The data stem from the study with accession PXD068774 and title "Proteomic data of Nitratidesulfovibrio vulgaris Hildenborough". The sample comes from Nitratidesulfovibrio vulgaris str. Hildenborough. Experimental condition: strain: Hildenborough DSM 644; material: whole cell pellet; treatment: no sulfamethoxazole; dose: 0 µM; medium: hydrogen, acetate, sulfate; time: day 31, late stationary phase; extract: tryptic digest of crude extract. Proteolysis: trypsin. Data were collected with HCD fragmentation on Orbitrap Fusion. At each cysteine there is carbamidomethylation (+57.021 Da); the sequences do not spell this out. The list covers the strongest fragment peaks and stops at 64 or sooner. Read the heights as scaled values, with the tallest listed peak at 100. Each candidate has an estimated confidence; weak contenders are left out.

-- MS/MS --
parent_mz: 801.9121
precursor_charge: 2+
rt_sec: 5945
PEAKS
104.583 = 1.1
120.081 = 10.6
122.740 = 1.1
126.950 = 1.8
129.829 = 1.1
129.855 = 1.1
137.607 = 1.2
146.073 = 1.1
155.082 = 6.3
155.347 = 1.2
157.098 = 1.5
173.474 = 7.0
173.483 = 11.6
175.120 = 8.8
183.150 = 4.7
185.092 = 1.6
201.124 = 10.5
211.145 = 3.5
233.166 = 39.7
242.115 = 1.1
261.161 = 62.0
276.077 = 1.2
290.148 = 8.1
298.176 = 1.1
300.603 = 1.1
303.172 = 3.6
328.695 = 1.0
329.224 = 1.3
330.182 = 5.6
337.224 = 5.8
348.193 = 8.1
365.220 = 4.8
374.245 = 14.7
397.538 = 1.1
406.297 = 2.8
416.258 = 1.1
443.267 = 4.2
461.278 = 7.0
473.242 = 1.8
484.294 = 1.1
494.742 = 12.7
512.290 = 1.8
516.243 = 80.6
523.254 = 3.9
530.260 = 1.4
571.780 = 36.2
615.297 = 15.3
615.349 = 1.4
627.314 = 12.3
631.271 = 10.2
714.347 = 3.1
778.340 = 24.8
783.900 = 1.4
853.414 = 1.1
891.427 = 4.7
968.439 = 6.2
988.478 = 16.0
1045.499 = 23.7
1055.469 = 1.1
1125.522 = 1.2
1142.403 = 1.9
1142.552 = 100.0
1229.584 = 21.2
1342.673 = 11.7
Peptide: IFLSPGPIFDPEDR
ID confidence: 0.99
Formula: C75H111N17O22; Theoretical neutral mass: 1601.8090 Da; Mass error: +0.4 ppm; Bond coverage: 11 of 13; Protein: Phenylacetate-coenzyme A ligase, putative (DVU_3253, Q726B2); Residues: 99-112; Observed mass: 1601.810 Da; Residues whose order the peaks leave open: I1-F2, P11-E12
Labelled peaks: 1142.552 [y10]; 516.243 [y4]; 261.161 [b2]; 233.166 [a2]; 571.780 [y10^2]; 778.340 [y6]; 1045.499 [y9]; 1229.584 [y11]; 988.478 [y8]; 615.297 [y11^2]; 374.245 [b3]; 494.742 [y8^2]; 627.314 [PGPIFD internal]; 1342.673 [y12]; 120.081 [imm(F)]; 201.124 [LS internal]; 631.271 [y5]; 175.120 [y1]; 348.193 [FLS internal]; 290.148 [y2]; 461.278 [b4]; 155.082 [PG internal]; 330.182 [FLS-18 internal]; 365.220 [PGPI internal]; 891.427 [y7]; 183.150 [PI-28 internal]; 443.267 [b4-18]; 523.254 [y9^2]; 211.145 [PI internal]; 512.290 [PGPIF internal]; 473.242 [PIFD internal]; 185.092 [SP internal]; 157.098 [SP-28 internal]; 615.349 [b6]; 1125.522 [y10-17]; 242.115 [SPG internal]; 298.176 [LSP internal]